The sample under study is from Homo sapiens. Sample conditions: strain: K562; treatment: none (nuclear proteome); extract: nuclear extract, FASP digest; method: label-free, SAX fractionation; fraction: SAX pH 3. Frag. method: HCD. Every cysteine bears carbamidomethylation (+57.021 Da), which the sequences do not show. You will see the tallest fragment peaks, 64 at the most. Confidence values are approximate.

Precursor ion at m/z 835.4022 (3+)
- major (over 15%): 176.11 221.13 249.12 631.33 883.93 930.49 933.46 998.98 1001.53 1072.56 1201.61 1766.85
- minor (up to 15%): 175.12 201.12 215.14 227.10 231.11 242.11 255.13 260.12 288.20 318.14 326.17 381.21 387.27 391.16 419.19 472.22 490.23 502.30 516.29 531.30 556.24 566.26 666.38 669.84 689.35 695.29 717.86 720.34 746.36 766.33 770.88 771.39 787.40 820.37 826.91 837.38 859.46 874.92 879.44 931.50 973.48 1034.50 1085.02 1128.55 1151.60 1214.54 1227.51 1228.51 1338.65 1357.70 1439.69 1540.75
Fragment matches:
175.12	y_1 +R
288.20	y_2 +L
387.27	y_3 +V
502.30	y_4 +D
631.33	y_5 +E
746.36	y_6 +D
859.46	y_7 +I
930.49	y_8 +A
1001.53	y_9 +A
1072.56	y_10 +A
1201.61	y_11 +E
1338.65	y_12 +H
669.84	y_12 2+
1439.69	y_13 +T
1540.75	y_14 +T
770.88	y_14 2+
1766.85	y_16 +PE
883.93	y_16 2+
933.46	y_17 2+ +V
998.98	y_18 2+ +M
1034.50	y_19 2+ +A
1085.02	y_20 2+ +T
1128.55	y_21 2+ +S
249.12	b_2 +FT
874.92	y_16-H2O 2+
231.11	b_2-H2O
318.14	b_3-H2O
419.19	b_4-H2O
490.23	b_5-H2O
720.34	b_7-H2O
221.13	a_2
227.10	internal-PE
242.11	internal-STA-H2O
260.12	internal-STA
326.17	internal-VPE
391.16	internal-STAM
566.26	internal-PETTH
695.29	internal-PETTHE
Match: FTSTAMVPETTHEAAAIDEDVLR
Reliability: 99%
Mods: none
Precursor mass error: -2.1 ppm
Matched intensity: 75%
Bond coverage: 20 of 22
Protein: RING-type E3 ubiquitin-protein ligase PPIL2 (PPIL2, Q13356)
Protein positions: 250-272